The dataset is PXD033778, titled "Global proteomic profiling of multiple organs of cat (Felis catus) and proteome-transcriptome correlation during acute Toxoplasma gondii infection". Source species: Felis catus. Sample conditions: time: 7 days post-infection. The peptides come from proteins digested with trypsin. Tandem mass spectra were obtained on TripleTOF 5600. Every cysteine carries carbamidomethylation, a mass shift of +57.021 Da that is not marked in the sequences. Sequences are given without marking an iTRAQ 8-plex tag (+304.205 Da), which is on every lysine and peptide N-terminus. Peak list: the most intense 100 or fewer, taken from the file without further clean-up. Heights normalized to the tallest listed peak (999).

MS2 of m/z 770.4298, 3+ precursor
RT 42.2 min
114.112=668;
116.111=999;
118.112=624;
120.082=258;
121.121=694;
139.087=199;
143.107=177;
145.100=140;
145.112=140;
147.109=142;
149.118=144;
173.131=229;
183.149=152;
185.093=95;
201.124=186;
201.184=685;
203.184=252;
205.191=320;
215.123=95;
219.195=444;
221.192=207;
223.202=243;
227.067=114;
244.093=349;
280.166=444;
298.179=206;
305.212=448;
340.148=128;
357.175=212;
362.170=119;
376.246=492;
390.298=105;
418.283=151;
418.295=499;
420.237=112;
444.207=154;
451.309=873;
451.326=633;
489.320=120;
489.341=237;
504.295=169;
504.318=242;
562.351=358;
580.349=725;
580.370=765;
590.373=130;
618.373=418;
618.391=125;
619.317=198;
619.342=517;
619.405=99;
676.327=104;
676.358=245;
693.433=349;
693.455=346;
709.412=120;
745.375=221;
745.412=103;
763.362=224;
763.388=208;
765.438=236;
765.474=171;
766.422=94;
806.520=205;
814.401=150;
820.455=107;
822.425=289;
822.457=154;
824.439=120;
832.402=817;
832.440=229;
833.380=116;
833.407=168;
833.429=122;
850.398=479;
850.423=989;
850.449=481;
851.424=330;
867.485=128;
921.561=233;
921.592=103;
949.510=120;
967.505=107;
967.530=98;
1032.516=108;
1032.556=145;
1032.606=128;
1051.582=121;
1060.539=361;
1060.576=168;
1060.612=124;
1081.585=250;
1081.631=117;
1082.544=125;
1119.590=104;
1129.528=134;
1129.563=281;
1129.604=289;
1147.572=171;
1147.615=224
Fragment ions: 451.326 -> y1, 580.370 -> y2, 693.455 -> y3, 806.520 -> y4, 921.561 -> y5, 967.530 -> y15++, 376.246 -> b1, 504.318 -> b2, 619.342 -> b3, 676.358 -> b4, 763.388 -> b5, 850.423 -> b6, 1060.576 -> b8, 1147.572 -> b9, 562.351 -> y2-H2O, 1032.606 -> y6-NH3, 765.438 -> y11-NH3++, 745.375 -> b5-H2O, 832.402 -> b6-H2O, 833.380 -> b6-NH3, 1129.563 -> b9-H2O, 280.166 -> internal SPL-H2O, 298.179 -> internal SPL, 305.212 -> intact tag, 114.112 -> reporter ion, 116.111 -> reporter ion, 118.112 -> reporter ion, 121.121 -> reporter ion, 833.407 -> b6-H2O iso1, 851.424 -> b6 iso1
Proposed sequence: AQDGSSPLSLQDLIEK
Confidence: 99%
Elemental formula: C86[13C]14H169N25[15N]2O34
Calculated monoisotopic mass: 2308.2736 Da
Cleavages seen: 13 of 15
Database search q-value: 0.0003
Protein: Protein transport protein Sec31A (SEC31A, A0ABI7YAX8)
Location: 708-723
Precursor neutral mass: 2308.268 Da